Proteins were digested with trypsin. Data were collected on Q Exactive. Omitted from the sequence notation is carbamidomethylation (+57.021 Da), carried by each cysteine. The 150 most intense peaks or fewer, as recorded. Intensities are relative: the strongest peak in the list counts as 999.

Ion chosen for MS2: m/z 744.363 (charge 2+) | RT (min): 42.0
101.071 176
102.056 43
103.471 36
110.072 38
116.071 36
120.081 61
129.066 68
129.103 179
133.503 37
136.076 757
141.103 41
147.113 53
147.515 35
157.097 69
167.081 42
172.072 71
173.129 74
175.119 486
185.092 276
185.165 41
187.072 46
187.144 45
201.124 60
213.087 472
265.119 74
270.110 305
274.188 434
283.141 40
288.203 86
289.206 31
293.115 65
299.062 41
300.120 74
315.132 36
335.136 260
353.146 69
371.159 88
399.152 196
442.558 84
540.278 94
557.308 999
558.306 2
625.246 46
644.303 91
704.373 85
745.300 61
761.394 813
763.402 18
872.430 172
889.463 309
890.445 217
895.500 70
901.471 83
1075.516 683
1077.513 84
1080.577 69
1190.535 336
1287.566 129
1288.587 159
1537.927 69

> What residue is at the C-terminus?
R (arginine).

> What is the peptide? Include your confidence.
ISPDGEQGFPGEVR (almost certain)

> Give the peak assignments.
175.119 [y1], 274.188 [y2], 557.308 [y5], 704.373 [y6], 761.394 [y7], 889.463 [y8], 1075.516 [y10], 1190.535 [y11], 644.303 [y12 2+], 201.124 [b2], 540.278 [y5-NH3], 872.430 [y8-NH3], 173.129 [a2], 157.097 [internal SP-CO], 167.081 [internal SP-H2O], 185.092 [internal SP], 187.072 [internal GE], 213.087 [internal PD], 270.110 [internal PDG], 300.120 [internal SPD], 315.132 [internal GEQ], 399.152 [internal PDGE], 101.071 [imm(Q)], 102.056 [imm(E)], 120.081 [imm(F)], 558.306 [y5 iso1]

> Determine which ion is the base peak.
You are looking at y5 at m/z 557.308, which corresponds to the last 5 residues (PGEVR), charge 1+.